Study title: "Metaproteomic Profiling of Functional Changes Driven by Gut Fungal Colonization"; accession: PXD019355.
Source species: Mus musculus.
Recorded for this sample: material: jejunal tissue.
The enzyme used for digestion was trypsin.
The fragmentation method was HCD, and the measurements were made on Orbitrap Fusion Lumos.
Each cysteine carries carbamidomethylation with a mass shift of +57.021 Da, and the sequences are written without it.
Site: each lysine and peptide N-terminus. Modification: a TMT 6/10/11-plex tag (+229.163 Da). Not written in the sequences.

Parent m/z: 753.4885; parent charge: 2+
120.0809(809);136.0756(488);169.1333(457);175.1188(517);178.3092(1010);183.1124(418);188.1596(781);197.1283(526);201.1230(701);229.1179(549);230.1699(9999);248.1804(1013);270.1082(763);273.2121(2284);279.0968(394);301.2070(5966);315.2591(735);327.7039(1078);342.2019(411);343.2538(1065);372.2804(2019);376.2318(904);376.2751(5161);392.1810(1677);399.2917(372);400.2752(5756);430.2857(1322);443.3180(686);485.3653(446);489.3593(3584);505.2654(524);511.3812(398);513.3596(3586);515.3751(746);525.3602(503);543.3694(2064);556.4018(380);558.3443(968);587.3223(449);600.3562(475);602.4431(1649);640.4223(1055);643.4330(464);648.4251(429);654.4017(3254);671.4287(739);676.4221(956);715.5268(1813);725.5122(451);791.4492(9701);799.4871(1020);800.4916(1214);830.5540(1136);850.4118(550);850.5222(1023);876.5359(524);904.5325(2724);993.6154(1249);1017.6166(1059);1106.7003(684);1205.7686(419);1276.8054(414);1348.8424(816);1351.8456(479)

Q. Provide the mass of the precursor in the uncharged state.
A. In daltons, 1504.962, from (m/z − 1.00728) × 2.

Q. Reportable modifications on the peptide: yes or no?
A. No modifications to list.

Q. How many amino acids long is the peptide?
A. 9 residues long.

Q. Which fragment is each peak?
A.
mz,ion
136.0756,imm. Y
201.1230,int. DI-CO
229.1179,int. DI
230.1699,tag ion
273.2121,a1
279.0968,int. YD
301.2070,b1
342.2019,int. DII
372.2804,a2
376.2751,y1
392.1810,int. LYD
400.2752,b2
485.3653,a3
489.3593,y2
505.2654,int. LYDI
513.3596,b3
602.4431,y3
648.4251,a4
676.4221,b4
715.5268,y4
791.4492,b5
830.5540,y5
876.5359,a6
904.5325,b6
993.6154,y6
1017.6166,b7
1106.7003,y7
1205.7686,y8

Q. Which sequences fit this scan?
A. AVLYDIILK
Probability: 99%
Alternatives: n/a